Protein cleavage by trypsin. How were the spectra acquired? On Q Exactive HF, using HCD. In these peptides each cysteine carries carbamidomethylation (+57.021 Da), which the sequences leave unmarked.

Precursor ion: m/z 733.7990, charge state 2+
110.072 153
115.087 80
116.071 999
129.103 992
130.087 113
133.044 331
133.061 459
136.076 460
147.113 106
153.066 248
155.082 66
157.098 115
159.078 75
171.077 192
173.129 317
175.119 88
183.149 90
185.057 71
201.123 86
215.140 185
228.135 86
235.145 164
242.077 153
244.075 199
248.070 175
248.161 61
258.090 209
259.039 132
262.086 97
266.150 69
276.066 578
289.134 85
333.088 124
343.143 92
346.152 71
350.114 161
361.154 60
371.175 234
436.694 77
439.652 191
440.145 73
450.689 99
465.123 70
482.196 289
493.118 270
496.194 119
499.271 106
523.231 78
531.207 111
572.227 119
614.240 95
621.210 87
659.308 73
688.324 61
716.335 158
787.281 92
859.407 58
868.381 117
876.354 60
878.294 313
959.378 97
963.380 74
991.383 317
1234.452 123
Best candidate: DCGCKPCICTVP
Posterior probability: 0.99
Modifications: only the fixed ones
Chemical formula: C57H95N17O20S4
Mass error: +0.8 ppm
Bonds covered: 8 of 11
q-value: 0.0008
Neutral mass: 1465.583 Da
Stretches of unproven order: D1-C2, P6-C7, C9-T10
Assignments: 116.071: y1, 133.044: imm. C(cam), 215.140: y2, 248.070: a2, 276.066: b2, 333.088: b3, 343.143: int CTV-H2O, 346.152: int GCK, 361.154: int CTV, 371.175: int PCI, 439.652: b7^2, 465.123: a4, 493.118: b4, 496.194: b8^2, 499.271: int KPCI, 531.207: int PCIC, 621.210: b5, 878.294: b7, 963.380: a8, 991.383: b8, 1234.452: b10-H2O